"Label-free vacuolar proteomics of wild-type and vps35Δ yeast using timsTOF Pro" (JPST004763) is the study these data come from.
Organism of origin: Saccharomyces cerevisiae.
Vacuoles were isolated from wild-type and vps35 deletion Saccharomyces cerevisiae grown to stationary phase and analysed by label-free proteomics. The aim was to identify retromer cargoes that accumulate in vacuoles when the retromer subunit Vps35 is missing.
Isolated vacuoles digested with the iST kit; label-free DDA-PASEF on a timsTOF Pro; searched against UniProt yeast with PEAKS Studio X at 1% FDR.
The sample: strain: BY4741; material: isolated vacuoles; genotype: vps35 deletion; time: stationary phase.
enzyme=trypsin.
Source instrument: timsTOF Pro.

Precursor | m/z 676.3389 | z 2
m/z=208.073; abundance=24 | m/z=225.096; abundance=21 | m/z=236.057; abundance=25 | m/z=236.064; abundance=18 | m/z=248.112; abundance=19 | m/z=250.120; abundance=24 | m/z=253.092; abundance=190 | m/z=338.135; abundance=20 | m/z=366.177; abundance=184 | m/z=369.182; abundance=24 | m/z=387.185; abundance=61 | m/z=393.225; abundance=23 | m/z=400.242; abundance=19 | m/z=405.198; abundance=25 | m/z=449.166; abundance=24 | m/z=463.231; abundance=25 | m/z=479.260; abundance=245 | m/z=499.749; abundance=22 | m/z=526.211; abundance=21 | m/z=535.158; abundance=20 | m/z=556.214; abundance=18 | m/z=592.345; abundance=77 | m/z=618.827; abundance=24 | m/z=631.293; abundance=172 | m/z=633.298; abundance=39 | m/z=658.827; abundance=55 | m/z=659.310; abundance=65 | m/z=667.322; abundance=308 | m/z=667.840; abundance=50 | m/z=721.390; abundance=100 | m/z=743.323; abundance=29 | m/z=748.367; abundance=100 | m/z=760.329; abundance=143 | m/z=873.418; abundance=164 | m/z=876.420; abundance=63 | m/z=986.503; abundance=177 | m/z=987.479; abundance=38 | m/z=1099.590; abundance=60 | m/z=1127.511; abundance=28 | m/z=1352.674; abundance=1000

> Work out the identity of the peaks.
405.198 -> y(3); 631.293 -> y(5); 760.329 -> y(6); 873.418 -> y(7); 986.503 -> y(8); 1099.590 -> y(9); 618.827 -> y(10)++; 253.092 -> b(2); 366.177 -> b(3); 479.260 -> b(4); 592.345 -> b(5); 721.390 -> b(6); 387.185 -> y(3)-H2O; 225.096 -> a(2)

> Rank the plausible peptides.
DHLIIEPEEEK (secure)

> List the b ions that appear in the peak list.
b2, b3, b4, b5 and b6.

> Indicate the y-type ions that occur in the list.
y3, y5, y6, y7, y8, y9 and y10.